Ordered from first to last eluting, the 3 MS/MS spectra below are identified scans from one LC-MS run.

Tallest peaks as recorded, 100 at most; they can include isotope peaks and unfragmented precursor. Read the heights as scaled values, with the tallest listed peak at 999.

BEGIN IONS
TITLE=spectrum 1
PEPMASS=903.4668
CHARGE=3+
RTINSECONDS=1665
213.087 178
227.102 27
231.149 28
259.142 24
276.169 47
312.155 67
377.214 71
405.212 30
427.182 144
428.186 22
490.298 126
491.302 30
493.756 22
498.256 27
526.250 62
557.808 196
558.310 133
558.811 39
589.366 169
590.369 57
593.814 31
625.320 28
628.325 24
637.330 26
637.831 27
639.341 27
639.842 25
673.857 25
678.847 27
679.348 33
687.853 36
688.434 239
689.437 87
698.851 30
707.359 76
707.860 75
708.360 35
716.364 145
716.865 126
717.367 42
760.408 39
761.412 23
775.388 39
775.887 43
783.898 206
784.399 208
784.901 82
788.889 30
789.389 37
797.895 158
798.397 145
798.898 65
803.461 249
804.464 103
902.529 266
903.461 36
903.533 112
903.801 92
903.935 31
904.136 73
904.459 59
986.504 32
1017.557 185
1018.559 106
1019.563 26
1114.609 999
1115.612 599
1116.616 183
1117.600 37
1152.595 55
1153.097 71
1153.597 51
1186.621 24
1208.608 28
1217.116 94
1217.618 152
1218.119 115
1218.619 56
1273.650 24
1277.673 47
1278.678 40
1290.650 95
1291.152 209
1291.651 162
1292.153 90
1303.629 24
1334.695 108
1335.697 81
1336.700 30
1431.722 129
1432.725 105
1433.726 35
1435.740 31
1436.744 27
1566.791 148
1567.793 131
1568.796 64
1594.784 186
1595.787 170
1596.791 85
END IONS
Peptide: KFEAQRPELSSTGYPDVDVVLTTR [high]
Fragment annotation: 213.09 int(PD) | 227.10 int(PE) | 259.14 b2-17 | 276.17 b2 | 312.16 int(PDV) | 377.21 y3 | 405.21 b3 | 427.18 int(PDVD) | 428.19 int(PDVD) isotope | 490.30 y4 | 491.30 y4 isotope | 493.76 b8^2 | 526.25 int(PDVDV) | 557.81 y10^2 | 558.31 y10^2 isotope | 558.81 y10^2 2nd isotope | 589.37 y5 | 590.37 y5 isotope | 593.81 b10^2 | 625.32 int(PDVDVV) | 628.33 b11-18^2 | 637.33 b11^2 | 637.83 b11^2 isotope | 639.34 y11^2 | 639.84 y11^2 isotope | 678.85 b12-18^2 | 679.35 b12-18^2 isotope | 687.85 b12^2 | 688.43 y6 | 689.44 y6 isotope | 707.36 b13-18^2 | 707.86 b13-18^2 isotope | 708.36 b13-18^2 2nd isotope | 716.36 b13^2 | 716.87 b13^2 isotope | 717.37 b13^2 2nd isotope | 760.41 b6 | 761.41 b6 isotope | 788.89 b14-18^2 | 789.39 b14-17^2 | 797.90 b14^2 | 798.40 b14^2 isotope | 798.90 b14^2 2nd isotope | 803.46 y7 | 804.46 y7 isotope | 903.46 p^3 | 903.80 p^3 isotope | 904.14 p^3 2nd isotope | 986.50 b8 | 1017.56 y9 | 1018.56 y9 isotope | 1019.56 y9 2nd isotope | 1114.61 y10 | 1115.61 y10 isotope | 1116.62 y10 2nd isotope | 1152.60 y21^2 | 1153.10 y21^2 isotope | 1153.60 y21^2 2nd isotope | 1186.62 b10 | 1208.61 b22-17^2 | 1217.12 b22^2 | 1217.62 b22^2 isotope | 1218.12 b22^2 2nd isotope | 1218.62 b22^2 3rd isotope | 1273.65 b11 | 1277.67 y11 | 1278.68 y11 isotope | 1290.65 y23^2 | 1291.15 y23^2 isotope | 1291.65 y23^2 2nd isotope | 1292.15 y23^2 3rd isotope | 1334.70 y12 | 1335.70 y12 isotope | 1336.70 y12 2nd isotope | 1431.72 b13 | 1432.73 b13 isotope | 1433.73 b13 2nd isotope | 1435.74 y13 | 1436.74 y13 isotope | 1566.79 a14 | 1567.79 a14 isotope | 1568.80 a14 2nd isotope | 1594.78 b14 | 1595.79 b14 isotope | 1596.79 b14 2nd isotope

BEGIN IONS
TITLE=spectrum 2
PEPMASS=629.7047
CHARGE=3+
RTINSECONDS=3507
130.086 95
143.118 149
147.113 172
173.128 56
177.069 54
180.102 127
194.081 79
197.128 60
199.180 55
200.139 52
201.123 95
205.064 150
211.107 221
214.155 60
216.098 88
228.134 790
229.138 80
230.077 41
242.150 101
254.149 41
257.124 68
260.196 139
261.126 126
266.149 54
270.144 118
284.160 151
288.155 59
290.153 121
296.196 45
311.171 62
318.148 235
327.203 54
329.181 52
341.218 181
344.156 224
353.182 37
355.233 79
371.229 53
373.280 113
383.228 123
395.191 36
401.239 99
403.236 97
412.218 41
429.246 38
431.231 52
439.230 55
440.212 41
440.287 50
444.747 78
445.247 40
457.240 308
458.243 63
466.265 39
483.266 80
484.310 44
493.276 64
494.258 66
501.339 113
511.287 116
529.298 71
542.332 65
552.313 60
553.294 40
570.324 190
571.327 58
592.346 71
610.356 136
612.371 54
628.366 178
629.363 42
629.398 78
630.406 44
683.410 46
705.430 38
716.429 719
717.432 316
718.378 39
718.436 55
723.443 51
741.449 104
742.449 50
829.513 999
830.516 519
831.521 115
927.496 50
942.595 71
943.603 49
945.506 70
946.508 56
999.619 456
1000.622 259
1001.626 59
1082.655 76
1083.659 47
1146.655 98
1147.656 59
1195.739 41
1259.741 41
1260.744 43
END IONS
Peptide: VQLSTVLM[Oxidation]GIISQQLIK [high]
Fragment annotation: 130.09 y1-17 | 147.11 y1 | 173.13 int(LS-28) | 177.07 int(M[Oxidation]G-28) | 200.14 a2 | 201.12 int(LS) | 205.06 int(M[Oxidation]G) | 211.11 b2-17 | 214.16 int(QL-28) | 216.10 int(SQ) | 228.13 b2 | 229.14 b2 isotope | 242.15 int(QL) | 257.12 int(QQ) | 260.20 y2 | 261.13 int(LM[Oxidation]) | 270.14 int(STV-18) | 288.16 int(STV) | 311.17 int(QLS-18) | 318.15 int(LM[Oxidation]G) | 329.18 int(QLS) | 341.22 b3 | 344.16 int(SQQ) | 355.23 int(QLI) | 371.23 int(GIIS) | 373.28 y3 | 401.24 int(LSTV) | 431.23 int(LM[Oxidation]GI) | 457.24 int(ISQQ) | 458.24 int(ISQQ) isotope | 484.31 y4-17 | 501.34 y4 | 511.29 b5-18 | 529.30 b5 | 610.36 b6-18 | 612.37 y5-17 | 716.43 y6 | 717.43 y6 isotope | 718.44 y6 2nd isotope | 723.44 b7-18 | 741.45 b7 | 742.45 b7 isotope | 829.51 y7 | 830.52 y7 isotope | 831.52 y7 2nd isotope | 927.50 b9-18 | 942.60 y8 | 943.60 y8 isotope | 945.51 b9 | 946.51 b9 isotope | 999.62 y9 | 1000.62 y9 isotope | 1001.63 y9 2nd isotope | 1082.66 y10-64 | 1083.66 y10-64 isotope | 1146.66 y10 | 1147.66 y10 isotope | 1195.74 y11-64 | 1259.74 y11 | 1260.74 y11 isotope

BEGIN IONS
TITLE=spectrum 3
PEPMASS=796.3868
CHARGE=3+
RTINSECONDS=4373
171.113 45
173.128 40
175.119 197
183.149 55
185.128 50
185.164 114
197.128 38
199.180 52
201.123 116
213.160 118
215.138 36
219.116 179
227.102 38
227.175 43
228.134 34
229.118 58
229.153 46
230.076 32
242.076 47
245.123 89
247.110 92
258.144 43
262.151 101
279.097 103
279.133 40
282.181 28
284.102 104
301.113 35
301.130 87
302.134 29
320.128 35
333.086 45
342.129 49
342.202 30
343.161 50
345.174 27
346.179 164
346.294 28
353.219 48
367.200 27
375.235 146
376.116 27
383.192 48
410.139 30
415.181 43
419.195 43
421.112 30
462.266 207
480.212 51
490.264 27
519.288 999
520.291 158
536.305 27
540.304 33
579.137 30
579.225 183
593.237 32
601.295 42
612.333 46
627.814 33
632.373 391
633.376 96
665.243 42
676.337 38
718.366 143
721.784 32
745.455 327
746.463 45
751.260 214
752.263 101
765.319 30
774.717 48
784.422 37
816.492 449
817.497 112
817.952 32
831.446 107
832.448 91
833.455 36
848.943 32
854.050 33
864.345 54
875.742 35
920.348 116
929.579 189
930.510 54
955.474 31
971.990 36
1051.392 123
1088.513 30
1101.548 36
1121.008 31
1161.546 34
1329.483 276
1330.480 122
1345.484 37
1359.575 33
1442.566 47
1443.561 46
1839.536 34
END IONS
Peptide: VTM[Oxidation]AC[Carbamidomethyl]PDEM[Oxidation]YDLLALLGSISR [fairly high]
Fragment annotation: 171.11 int(LG) | 173.13 a2 | 175.12 y1 | 185.13 int(LA) | 199.18 int(LL-28) | 201.12 b2 | 227.18 int(LL) | 229.12 int(DL) | 245.12 y2-17 | 258.14 int(LGS) | 262.15 y2 | 279.10 int(YD) | 320.13 int(TM[Oxidation]A) | 342.13 int(PDE) | 342.20 int(DLL) | 345.17 int(GSIS) | 375.24 y3 | 419.20 b4 | 462.27 y4 | 519.29 y5 | 520.29 y5 isotope | 579.23 b5 | 632.37 y6 | 633.38 y6 isotope | 745.46 y7 | 746.46 y7 isotope | 816.49 y8 | 817.50 y8 isotope | 920.35 b8 | 929.58 y9 | 1345.48 b11

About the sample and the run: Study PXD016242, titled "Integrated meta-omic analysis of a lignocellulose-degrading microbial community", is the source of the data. Experimental condition: organism: SEM1b microbial consortium (Ruminiclostridium thermocellum, Coprothermobacter proteolyticus, Methanothermobacter thermautotrophicus and others); material: cells from culture; medium: spruce cellulose medium; time: 13 h. The enzyme used for digestion was trypsin. Mass spectrometer: Q Exactive. Fragmentation method: HCD.